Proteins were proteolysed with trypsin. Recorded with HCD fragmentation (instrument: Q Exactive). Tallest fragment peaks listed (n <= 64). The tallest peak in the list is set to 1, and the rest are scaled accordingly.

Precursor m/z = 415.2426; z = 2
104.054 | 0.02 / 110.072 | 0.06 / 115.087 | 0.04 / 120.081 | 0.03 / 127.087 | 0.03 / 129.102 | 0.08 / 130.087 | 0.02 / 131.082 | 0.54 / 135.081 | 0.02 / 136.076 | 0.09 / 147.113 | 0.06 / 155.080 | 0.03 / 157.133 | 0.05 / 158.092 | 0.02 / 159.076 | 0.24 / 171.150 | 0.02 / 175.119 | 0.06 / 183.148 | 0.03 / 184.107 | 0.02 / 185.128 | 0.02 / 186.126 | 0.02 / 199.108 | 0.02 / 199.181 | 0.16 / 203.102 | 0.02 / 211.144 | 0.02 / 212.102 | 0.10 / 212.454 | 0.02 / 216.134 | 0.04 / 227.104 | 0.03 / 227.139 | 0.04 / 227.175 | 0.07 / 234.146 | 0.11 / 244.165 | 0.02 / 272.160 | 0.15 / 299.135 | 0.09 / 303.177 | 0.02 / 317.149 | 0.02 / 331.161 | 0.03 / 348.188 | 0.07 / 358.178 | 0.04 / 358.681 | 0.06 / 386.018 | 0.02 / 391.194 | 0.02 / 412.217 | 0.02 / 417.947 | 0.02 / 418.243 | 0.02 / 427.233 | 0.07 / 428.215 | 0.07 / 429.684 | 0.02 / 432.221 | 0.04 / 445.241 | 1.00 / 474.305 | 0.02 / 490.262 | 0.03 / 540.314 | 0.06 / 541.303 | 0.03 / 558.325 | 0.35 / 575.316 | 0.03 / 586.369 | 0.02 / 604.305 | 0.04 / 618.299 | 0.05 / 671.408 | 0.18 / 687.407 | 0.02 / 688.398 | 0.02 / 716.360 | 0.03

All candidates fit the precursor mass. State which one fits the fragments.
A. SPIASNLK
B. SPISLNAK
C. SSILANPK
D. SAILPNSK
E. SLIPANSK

D
Matching the b and y ions to the spectrum gives 1 for A, 1 for B, 2 for C, 8 for D and 3 for E.

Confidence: 99%
Marked peaks: 147.113 y1, 234.146 y2, 348.188 y3, 445.241 y4, 558.325 y5, 671.408 y6, 159.076 b2, 272.160 b3, 129.102 y1-H2O, 130.087 y1-NH3, 216.134 y2-H2O, 331.161 y3-NH3, 427.233 y4-H2O, 428.215 y4-NH3, 540.314 y5-H2O, 541.303 y5-NH3, 131.082 a2, 244.165 a3, 157.133 int. AI-CO, 183.148 int. LP-CO, 184.107 int. PN-CO, 185.128 int. AI, 199.181 int. IL-CO, 211.144 int. LP, 212.102 int. PN, 227.175 int. IL, 299.135 int. PNS, 412.217 int. LPNS